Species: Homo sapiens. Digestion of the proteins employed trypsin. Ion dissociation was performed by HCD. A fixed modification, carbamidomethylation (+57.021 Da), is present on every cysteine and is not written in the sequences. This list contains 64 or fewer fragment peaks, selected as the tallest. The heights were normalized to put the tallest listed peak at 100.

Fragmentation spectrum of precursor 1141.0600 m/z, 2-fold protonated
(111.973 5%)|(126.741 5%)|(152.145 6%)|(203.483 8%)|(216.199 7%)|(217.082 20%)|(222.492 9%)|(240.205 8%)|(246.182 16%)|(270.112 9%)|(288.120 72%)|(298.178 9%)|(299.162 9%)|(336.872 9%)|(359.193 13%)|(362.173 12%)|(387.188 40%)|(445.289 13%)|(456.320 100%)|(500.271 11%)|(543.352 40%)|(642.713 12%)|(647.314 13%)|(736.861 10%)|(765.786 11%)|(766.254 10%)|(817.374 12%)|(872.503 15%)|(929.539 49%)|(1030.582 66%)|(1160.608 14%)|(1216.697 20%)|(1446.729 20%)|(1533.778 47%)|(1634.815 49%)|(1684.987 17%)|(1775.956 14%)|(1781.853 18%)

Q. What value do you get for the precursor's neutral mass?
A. In daltons, 2280.105, from (m/z − 1.00728) × 2.

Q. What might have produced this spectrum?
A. TDAVLM[+15.9949]TSDDSVTGSELSPLVK - very strong

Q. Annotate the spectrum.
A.
456.32: y4
288.12: b3
1030.58: y10
1634.82: y16
929.54: y9
1533.78: y15
543.35: y5
387.19: b4
1446.73: y14
217.08: b2
1781.85: y17
246.18: y2
872.50: y8
359.19: a4
647.31: b6
362.17: int. LM[+15.9949]T
817.37: b8-H2O
500.27: b5
298.18: int. LSP
270.11: b3-H2O

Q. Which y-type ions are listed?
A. y2, y4, y5, y8, y9, y10, y14, y15, y16 and y17.

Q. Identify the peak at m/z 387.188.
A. mz=387.188; ion=b4; description=the first 4 residues (TDAV), charge 1+

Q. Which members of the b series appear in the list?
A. b2, b3, b4, b5 and b6.